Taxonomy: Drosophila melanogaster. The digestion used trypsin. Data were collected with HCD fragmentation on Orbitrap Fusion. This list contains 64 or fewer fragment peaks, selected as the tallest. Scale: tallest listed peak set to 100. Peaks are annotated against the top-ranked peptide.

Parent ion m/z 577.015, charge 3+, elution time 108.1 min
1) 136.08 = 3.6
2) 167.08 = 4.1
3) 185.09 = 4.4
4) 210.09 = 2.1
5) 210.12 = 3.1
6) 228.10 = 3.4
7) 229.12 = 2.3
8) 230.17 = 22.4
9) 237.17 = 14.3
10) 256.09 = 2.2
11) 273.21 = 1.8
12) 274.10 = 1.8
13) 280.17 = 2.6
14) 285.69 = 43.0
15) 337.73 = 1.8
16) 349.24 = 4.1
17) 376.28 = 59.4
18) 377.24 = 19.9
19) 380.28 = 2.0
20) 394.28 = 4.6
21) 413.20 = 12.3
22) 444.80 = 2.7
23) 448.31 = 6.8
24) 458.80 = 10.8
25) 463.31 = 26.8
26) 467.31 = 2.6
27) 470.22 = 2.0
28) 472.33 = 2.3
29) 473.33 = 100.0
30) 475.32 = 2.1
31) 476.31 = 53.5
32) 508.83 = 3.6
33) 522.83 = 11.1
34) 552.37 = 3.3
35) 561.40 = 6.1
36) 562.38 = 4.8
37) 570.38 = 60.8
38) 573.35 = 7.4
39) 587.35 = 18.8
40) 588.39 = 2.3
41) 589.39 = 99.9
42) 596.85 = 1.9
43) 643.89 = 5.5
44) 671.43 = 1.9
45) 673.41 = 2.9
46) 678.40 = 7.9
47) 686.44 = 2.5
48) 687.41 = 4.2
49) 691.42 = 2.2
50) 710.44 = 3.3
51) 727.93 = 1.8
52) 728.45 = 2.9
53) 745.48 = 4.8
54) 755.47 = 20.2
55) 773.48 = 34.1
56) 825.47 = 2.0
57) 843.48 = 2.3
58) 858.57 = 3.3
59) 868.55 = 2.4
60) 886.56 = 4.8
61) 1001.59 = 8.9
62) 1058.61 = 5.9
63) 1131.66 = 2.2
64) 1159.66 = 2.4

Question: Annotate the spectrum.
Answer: 376.28 -> y1+ +K(tmt), 473.33 -> y2+ +P, 237.17 -> y2++, 570.38 -> y3+ +P, 285.69 -> y3++, 671.43 -> y4+ +T, 728.45 -> y5+ +G, 843.48 -> y6+ +D, 377.24 -> b1+ +(tmt)-F, 476.31 -> b2+ +V, 589.39 -> b3+ +L, 686.44 -> b4+ +P, 773.48 -> b5+ +S, 886.56 -> b6+ +L, 1001.59 -> b7+ +D, 1058.61 -> b8+ +G, 1159.66 -> b9+ +T, 552.37 -> y3-H2O+, 710.44 -> y5-H2O+, 825.47 -> y6-H2O+, 755.47 -> b5-H2O+, 868.55 -> b6-H2O+, 349.24 -> a1+, 448.31 -> a2+, 561.40 -> a3+, 745.48 -> a5+, 858.57 -> a6+, 1131.66 -> a9+, 167.08 -> int(PS-H2O), 185.09 -> int(PS), 229.12 -> int(LD), 256.09 -> int(DGT-H2O), 274.10 -> int(DGT), 413.20 -> int(PSLD), 470.22 -> int(PSLDG), 230.17 -> tag ion

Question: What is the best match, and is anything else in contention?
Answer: (tmt)-FVLPSLDGTPPK(tmt)
Estimated confidence: secure

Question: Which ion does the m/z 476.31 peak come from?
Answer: Peak at m/z 476.31, assigned b2+: the first 2 residues (FV), charge 1+.

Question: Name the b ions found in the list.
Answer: b1, b2, b3, b4, b5, b6, b7, b8 and b9.

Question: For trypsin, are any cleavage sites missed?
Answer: Count: 0.

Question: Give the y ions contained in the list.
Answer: y1, y2, y3, y4, y5 and y6.